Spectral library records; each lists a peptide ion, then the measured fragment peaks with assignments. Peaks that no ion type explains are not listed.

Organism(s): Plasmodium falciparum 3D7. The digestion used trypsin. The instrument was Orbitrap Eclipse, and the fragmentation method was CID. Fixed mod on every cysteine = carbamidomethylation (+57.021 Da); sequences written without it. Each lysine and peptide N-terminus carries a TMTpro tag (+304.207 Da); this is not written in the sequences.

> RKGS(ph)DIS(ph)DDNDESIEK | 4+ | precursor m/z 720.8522
x:580.363; y:10000; ann:y2
x:451.321; y:4558; ann:y1
x:811.031; y:4316; ann:b15^3 iso1
x:810.696; y:2281; ann:b15^3
x:700.977; y:2118; ann:b12^3
x:780.480; y:1447; ann:y4
x:562.353; y:864; ann:y2-18
x:657.962; y:800; ann:b11^3
x:767.683; y:752; ann:b14^3
x:673.378; y:699; ann:b6^2
x:616.836; y:656; ann:b5^2
x:1051.462; y:536; ann:b12^2 iso1
x:1050.961; y:352; ann:b12^2
x:1085.472; y:349; ann:b13-18^2
x:986.940; y:317; ann:b11^2 iso1
x:909.522; y:299; ann:y5
x:347.227; y:266; ann:y3^2
x:871.904; y:265; ann:b9^2
x:986.440; y:238; ann:b11^2
x:1001.972; y:231; ann:b12-98^2
x:567.848; y:229; ann:b5-98^2
x:510.334; y:224; ann:b4-98^2
How sure: 0.99